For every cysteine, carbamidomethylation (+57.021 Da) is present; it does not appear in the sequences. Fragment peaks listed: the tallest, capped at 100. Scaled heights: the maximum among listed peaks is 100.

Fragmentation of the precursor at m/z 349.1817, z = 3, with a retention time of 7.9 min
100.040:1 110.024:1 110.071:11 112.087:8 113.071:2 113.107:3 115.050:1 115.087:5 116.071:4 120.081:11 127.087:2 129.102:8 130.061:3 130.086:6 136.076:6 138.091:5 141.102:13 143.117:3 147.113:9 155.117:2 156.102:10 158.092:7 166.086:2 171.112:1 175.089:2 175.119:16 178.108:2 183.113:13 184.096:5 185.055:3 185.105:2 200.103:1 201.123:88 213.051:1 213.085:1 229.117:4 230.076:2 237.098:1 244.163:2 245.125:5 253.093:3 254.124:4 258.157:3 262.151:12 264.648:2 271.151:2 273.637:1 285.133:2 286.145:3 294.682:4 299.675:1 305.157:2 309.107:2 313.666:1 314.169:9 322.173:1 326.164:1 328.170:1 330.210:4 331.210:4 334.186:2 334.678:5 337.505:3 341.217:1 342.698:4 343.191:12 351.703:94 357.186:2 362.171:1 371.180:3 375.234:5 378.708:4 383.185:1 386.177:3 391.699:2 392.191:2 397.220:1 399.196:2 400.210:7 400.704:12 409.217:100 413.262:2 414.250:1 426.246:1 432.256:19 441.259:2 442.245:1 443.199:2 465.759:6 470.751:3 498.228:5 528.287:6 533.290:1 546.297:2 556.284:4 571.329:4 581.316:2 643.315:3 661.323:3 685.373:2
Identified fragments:
175.119  y1
262.151  y2
375.234  y3
432.256  y4
294.682  y5^2
351.703  y6^2
409.217  y7^2
465.759  y8^2
229.117  b2
158.092  y1-NH3
245.125  y2-NH3
414.250  y4-H2O
571.329  y5-NH3
685.373  y6-NH3
342.698  y6-H2O^2
343.191  y6-NH3^2
400.210  y7-H2O^2
400.704  y7-NH3^2
201.123  a2
143.117  int. GL-CO
171.112  int. GL
230.076  int. DN
271.151  int. NR
328.170  int. NRG
386.177  int. DNR
441.259  int. NRGL
443.199  int. DNRG
112.087  imm. R-NH3
Candidate: DLDNRGLSR (probable)
Chemical formula: C41H72N16O16
Precursor error: -7.6 ppm
Matched intensity: 63%
Source protein: Dolichyl-diphosphooligosaccharide--protein glycosyltransferase subunit STT3A (STT3A, P46977)
Protein positions: 696-704
Taxon: Homo sapiens

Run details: Source organism: Homo sapiens. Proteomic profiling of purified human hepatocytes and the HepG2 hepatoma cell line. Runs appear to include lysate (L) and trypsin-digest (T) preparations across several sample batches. Recorded for this sample: method: Q Exactive, LC-MS/MS. The protease here was trypsin. Spectra were acquired by HCD fragmentation.